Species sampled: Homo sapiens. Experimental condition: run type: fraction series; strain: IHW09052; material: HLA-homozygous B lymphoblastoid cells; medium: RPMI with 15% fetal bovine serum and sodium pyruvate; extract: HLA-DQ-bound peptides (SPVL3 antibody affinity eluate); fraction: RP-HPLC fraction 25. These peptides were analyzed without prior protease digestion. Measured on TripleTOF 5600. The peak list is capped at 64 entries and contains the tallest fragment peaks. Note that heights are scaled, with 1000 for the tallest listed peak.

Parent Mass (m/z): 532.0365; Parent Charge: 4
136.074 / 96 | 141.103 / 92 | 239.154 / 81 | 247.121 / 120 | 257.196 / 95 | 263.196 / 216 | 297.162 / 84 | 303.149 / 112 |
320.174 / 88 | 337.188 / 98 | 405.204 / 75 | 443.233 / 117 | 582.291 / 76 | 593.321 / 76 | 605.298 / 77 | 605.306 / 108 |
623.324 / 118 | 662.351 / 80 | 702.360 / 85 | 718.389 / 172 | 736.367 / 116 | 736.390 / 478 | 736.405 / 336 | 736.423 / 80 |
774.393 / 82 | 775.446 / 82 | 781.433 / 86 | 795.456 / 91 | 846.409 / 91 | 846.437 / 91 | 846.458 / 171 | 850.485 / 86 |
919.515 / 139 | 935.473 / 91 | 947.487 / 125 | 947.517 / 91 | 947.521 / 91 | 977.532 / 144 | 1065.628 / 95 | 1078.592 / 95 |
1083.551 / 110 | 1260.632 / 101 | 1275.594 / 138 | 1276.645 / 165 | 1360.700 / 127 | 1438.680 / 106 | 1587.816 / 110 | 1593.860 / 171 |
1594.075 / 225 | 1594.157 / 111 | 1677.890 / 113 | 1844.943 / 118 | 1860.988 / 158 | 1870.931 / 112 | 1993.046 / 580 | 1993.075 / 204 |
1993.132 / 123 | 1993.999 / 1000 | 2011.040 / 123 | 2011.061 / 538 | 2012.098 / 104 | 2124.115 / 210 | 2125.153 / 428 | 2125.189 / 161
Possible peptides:
  LPAQKWWHTGALYRIGDL	0.90
Modifications: none; Elemental formula: C101H149N27O24; Calculated mass: 2124.1269 Da; Mass error: -4.7 ppm; Backbone bonds with an ion: 8 of 17; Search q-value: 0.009; From protein: Amino acid transporter heavy chain SLC3A2 (SLC3A2, P08195); Position in protein: 213-230; Taxon: Homo sapiens; Observed mass: 2124.117 Da; Order taken from the database: P2-K5, W6-H8, G10-A11, Y13-G16
Assignments: imm Y (136.074); y2 (247.121); int(QKW) (443.233); y6-H2O (718.389); y6 (736.405); b14-NH3 2+ (846.437); y9 (977.532); y10 (1078.592); b11 (1276.645); y13 (1587.816); b16-H2O (1860.988); b17 (1993.999); y17 (2012.098); p (2125.153)